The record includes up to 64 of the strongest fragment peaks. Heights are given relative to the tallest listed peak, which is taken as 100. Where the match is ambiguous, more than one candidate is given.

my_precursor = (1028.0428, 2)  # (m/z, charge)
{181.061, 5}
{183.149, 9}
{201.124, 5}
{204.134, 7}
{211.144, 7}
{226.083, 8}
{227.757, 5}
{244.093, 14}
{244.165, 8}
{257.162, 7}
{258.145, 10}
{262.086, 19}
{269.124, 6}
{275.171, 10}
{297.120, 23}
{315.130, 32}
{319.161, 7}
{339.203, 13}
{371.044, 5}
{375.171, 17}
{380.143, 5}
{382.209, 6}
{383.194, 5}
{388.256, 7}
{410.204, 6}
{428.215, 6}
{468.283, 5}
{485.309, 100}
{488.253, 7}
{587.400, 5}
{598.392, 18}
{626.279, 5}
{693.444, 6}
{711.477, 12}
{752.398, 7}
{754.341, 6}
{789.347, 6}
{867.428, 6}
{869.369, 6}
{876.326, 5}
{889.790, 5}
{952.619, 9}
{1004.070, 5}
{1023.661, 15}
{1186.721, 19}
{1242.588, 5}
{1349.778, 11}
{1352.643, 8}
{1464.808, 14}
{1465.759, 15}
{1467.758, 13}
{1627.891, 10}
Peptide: ENALYDYYALQLLPLQK [secure, 99%]
Chemical formula: C97H147N21O28
Theoretical neutral mass: 2054.0724 Da
Precursor error: -0.7 ppm
Protein: Transcription regulatory protein SNF2 (SNF2, P22082)
Measured neutral mass: 2054.071 Da
Residues whose order the peaks leave open: E1-N2, L10-Q11, Q16-K17
Explained peaks: internal-LP-CO at 183.149 | internal-LP at 211.144 | b2-H2O at 226.083 | b2 at 244.093 | y2-H2O at 257.162 | y2-NH3 at 258.145 | y2 at 275.171 | b3-H2O at 297.120 | b3 at 315.130 | internal-PLQ at 339.203 | y3 at 388.256 | b4-H2O at 410.204 | b4 at 428.215 | y4-NH3 at 468.283 | y4 at 485.309 | y5 at 598.392 | y6 at 711.477 | b7 at 869.369 | y8 at 952.619 | y9 at 1023.661 | y10 at 1186.721 | y11 at 1349.778 | y12 at 1464.808

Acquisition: This one is from Saccharomyces cerevisiae. The sample: material: affinity pull-down eluate. The peptides come from proteins digested with trypsin. Instrument: Orbitrap Fusion Lumos. Processing: isotope clusters collapsed and converted to charge 1; other peaks left as measured.